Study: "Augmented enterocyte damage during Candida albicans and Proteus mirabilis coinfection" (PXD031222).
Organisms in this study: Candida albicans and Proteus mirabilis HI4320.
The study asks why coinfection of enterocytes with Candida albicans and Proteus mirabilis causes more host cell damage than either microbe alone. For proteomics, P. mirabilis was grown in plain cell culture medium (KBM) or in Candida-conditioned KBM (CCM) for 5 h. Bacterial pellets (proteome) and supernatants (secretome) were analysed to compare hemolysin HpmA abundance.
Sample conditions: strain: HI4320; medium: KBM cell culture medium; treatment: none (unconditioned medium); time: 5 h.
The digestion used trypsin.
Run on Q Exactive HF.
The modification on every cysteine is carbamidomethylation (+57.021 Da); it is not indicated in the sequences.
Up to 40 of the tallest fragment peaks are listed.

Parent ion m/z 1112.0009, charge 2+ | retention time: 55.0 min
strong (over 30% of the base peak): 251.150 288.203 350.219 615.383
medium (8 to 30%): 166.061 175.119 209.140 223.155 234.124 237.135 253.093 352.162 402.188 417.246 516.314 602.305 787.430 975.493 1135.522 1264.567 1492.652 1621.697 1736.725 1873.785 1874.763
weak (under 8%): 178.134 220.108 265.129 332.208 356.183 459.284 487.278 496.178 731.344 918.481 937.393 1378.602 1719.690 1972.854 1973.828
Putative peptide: LHVHDENNECGMGDVVEIR
Posterior probability: 99%
Monoisotopic mass: 2221.9845 Da
Precursor mass error: +1.3 ppm
Bonds covered: 15 of 18
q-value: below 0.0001
Protein match: Small ribosomal subunit protein uS17 (rpsQ, B4F1J3)
Measured neutral mass: 2221.987 Da
Identified fragments:
y_1+ 175.119
y_2+ 288.203
y_3+ 417.246
y_4+ 516.314
y_5+ 615.383
y_7+ 787.430
y_9+ 975.493
y_10+ 1135.522
y_11+ 1264.567
y_12+ 1378.602
y_13+ 1492.652
y_14+ 1621.697
y_15+ 1736.725
y_16+ 1873.785
y_16++ 937.393
y_17+ 1972.854
b_2+ 251.150
b_3+ 350.219
b_4+ 487.278
b_5+ 602.305
b_6+ 731.344
y_15-NH3+ 1719.690
b_3-H2O+ 332.208
a_2+ 223.155
a_4+ 459.284
internal HV-CO 209.140
internal HV 237.135
internal HD 253.093
internal VHD 352.162
internal HDEN 496.178